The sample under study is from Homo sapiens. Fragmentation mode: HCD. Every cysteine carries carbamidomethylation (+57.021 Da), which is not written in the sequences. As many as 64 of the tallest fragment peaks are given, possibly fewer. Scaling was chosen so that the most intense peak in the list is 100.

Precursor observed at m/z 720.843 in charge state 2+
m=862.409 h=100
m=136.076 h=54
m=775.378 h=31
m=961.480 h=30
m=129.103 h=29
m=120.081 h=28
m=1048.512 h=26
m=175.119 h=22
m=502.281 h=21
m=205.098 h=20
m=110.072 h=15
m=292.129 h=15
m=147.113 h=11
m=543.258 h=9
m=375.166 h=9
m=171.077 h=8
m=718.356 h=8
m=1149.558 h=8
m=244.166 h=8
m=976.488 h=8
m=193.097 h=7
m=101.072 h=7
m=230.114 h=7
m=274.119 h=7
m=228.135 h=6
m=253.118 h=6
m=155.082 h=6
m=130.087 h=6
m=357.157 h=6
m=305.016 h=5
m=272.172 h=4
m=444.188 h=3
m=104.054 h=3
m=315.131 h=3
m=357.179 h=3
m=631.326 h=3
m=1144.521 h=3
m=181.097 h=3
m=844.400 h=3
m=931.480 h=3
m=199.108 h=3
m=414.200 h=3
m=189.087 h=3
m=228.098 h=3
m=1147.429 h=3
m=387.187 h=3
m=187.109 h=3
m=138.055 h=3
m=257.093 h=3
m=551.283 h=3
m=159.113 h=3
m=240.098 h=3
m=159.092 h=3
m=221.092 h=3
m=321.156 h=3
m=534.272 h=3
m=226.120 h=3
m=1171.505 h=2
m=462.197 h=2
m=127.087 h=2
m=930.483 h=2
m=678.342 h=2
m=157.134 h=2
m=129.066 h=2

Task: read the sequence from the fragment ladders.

Precursor: m/z 720.843; charge: 2+; neutral mass: 1439.671 Da.

Stepping through the y ions from the C-terminus, beginning from water plus a proton (19.018):
y1 175.119: +156.101 = R
y(n) 502.281: +327.162 = a gap, left open
y(n) 631.326: +129.045 = E
y(n) 718.356: +87.030 = S
y(n) 775.378: +57.022 = G
y(n) 862.409: +87.031 = S
y(n) 961.480: +99.071 = V
y(n) 1048.512: +87.032 = S
y(n) 1149.558: +101.046 = T
Intact peptide (MH+) less the final y ion: 291.12 = a gap that could be Q + Y

Here is the b series, read from the N-terminus and starting from a proton (1.007):
b2 205.098: +204.091 = a gap that could be F + G
b3 292.129: +87.031 = S

Putting the steps together: <gap 204.091>STSVSGSE<gap 327.162>R. This is not a full sequence.

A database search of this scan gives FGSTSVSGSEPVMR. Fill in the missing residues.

204.091 = FG (calculated 204.090)
327.162 = PVM (calculated 327.162)
Its calculated mass is 1439.671 Da, and the precursor gives 1439.671.

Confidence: almost certain
Fragment ions: Imm-M at 104.054, Imm-F at 120.081, int. SV-CO at 159.113, int. ST-H2O at 171.077, y1 at 175.119, int. SV at 187.109, int. ST at 189.087, b2 at 205.098, b3-H2O at 274.119, b3 at 292.129, b4-H2O at 375.166, b5-H2O at 462.197, y4 at 502.281, y5 at 631.326, y6 at 718.356, y7 at 775.378, y8-H2O at 844.400, y8 at 862.409, y9 at 961.480, y10 at 1048.512, y11 at 1149.558